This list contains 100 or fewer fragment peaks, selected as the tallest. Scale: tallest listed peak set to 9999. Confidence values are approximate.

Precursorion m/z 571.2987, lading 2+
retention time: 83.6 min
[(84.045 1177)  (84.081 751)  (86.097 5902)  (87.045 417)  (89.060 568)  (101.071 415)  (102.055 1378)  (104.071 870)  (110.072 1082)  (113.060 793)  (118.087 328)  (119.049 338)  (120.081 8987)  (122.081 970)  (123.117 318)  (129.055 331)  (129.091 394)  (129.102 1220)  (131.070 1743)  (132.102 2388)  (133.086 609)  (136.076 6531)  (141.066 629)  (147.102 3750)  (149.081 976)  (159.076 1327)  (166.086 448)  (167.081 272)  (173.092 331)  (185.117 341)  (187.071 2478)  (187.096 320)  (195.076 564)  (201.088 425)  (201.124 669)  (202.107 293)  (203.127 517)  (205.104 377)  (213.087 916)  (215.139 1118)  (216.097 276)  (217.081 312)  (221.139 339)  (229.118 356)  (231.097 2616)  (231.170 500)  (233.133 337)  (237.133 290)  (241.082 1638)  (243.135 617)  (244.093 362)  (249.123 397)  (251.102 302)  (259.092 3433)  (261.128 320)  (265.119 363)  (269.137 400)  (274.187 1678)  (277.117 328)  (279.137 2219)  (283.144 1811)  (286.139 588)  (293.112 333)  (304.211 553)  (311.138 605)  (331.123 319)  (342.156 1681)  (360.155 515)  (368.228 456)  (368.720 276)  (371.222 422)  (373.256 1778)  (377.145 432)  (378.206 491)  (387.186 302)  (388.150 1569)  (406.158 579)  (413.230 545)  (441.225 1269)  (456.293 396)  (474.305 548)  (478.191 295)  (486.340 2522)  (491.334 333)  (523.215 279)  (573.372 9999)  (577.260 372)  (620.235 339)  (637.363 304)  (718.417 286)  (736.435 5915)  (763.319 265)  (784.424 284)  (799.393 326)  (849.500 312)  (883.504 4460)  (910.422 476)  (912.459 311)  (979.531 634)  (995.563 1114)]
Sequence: EEFYSLVRV
Probability: 99%
Calculated mass: 1140.5815 Da | Share of listed intensity explained: 57% | Bond coverage: 7 of 8 | Protein match: Protein Jade-3 (JADE3, Q92613) | Organism: Homo sapiens
Explained peaks: 118.087 is y1, 274.187 is y2, 373.256 is y3, 486.340 is y4, 573.372 is y5, 736.435 is y6, 368.720 is y6^2, 883.504 is y7, 259.092 is b2, 406.158 is b3, 241.082 is b2-H2O, 388.150 is b3-H2O, 102.055 is a1, 231.097 is a2, 201.124 is int. SL, 249.123 is int. EF-CO, 251.102 is int. YS, 277.117 is int. EF, 283.144 is int. FY-CO, 311.138 is int. FY, 456.293 is int. SLVR, 84.045 is immonium E-H2O, 86.097 is immonium L/I, 120.081 is immonium F, 136.076 is immonium Y

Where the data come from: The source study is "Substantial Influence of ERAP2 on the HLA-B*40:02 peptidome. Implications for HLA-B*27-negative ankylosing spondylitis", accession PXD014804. In terms of species, the sample is from Homo sapiens. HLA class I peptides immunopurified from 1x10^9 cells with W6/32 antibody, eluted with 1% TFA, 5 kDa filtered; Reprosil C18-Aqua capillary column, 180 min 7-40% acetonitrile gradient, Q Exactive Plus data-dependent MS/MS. Sample conditions: strain: HMy2.C1R transfected with HLA-B*40:02; material: B lymphoblastoid cells; extract: HLA class I-bound peptides (W6/32 immunoaffinity, acid elution). No protease was used to prepare these peptides. Method used for fragmentation: HCD.